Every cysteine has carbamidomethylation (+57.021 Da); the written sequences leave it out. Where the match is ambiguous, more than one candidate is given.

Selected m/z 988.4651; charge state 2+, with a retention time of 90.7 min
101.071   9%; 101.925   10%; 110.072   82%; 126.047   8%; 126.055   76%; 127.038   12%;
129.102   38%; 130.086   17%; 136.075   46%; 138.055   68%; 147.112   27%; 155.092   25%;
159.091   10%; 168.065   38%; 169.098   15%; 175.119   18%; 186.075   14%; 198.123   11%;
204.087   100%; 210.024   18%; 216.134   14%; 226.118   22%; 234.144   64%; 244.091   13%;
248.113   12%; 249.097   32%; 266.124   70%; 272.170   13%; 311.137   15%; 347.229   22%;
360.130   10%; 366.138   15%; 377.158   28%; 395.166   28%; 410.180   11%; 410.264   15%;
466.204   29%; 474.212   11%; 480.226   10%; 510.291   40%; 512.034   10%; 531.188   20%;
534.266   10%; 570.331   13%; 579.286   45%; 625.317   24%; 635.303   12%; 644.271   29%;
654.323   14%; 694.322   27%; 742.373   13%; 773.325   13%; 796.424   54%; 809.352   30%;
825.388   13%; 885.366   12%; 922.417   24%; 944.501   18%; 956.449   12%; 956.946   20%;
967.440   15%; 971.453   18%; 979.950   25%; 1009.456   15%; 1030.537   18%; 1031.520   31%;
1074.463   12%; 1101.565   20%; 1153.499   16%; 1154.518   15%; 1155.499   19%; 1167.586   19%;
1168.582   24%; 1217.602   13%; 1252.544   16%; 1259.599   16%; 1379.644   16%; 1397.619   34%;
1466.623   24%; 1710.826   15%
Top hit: HQEALN[+0.9840]DLSDQVDYLSK
Certainty: 98%
PTMs: deamidation on N6
Formula: C84H130N22O33
Mass error: -0.7 ppm
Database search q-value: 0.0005
From protein: Paramyosin (DPMN_112278, A0A9D4QQI0)
Precursor neutral mass: 1974.916 Da
Fragment ions: 101.07 -> imm. Q, 110.07 -> imm. H, 129.10 -> y1-H2O, 130.09 -> y1-NH3, 136.08 -> imm. Y, 147.11 -> y1, 216.13 -> y2-H2O, 234.14 -> y2, 244.09 -> internal DQ, 248.11 -> b2-H2O, 249.10 -> b2-NH3, 266.12 -> b2, 347.23 -> y3, 377.16 -> b3-H2O, 395.17 -> b3, 466.20 -> b4, 510.29 -> y4, 579.29 -> b5, 625.32 -> y5, 922.42 -> b8, 979.95 -> parent-NH3(2+), 1009.46 -> b9, 1167.59 -> y10, 1168.58 -> y10 iso1, 1252.54 -> b11, 1466.62 -> b13

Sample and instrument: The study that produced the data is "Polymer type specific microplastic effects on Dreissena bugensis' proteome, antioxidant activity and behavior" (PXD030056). Origin (species): Dreissena rostriformis bugensis. The proteins had been digested by trypsin. Instrument of acquisition: Q Exactive HF-X.